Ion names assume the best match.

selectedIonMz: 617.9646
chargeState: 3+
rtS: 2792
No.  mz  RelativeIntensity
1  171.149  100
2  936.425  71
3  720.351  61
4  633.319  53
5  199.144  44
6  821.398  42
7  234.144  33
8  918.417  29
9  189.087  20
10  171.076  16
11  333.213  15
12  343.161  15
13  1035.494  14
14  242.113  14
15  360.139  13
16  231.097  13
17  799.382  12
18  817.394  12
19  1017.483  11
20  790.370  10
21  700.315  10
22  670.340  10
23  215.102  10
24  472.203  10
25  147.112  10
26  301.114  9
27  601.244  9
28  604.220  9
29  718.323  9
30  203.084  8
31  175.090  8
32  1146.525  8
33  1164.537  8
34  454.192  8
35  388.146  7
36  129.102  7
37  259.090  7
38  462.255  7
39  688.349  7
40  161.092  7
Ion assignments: 147.112 y1 +K, 234.144 y2 +S, 333.213 y3 +V, 462.255 y4 +E, 633.319 y6 +GN, 720.351 y7 +S, 821.398 y8 +T, 936.425 y9 +D, 1035.494 y10 +V, 1164.537 y11 +E, 199.144 b2 +VV, 688.349 b7, 817.394 b8 +E, 129.102 y1-H2O, 918.417 y9-H2O, 1017.483 y10-H2O, 1146.525 y11-H2O, 670.340 b7-H2O, 799.382 b8-H2O, 171.149 a2, 161.092 internal ST-CO, 171.076 internal ST-H2O, 189.087 internal ST, 215.102 internal VD, 231.097 internal TE, 259.090 internal EE, 301.114 internal GNE, 343.161 internal NEV, 360.139 internal TEE, 388.146 internal SGNE
Peptide: VVSTATEEVDTSGNEVSK - 99%
Molecular formula: C75H126N20O34 | Precursor error: -1.4 ppm | Share of listed intensity explained: 88% | Bond coverage: 11 of 17 | Neutral mass: 1850.872 Da | Order not fixed by the main ion series: S3-E7, G13-N14

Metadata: Sample origin: Marchantia polymorpha. Digestion of the proteins employed trypsin. The measurements used Orbitrap Exploris 480 as the mass spectrometer and HCD for fragmentation.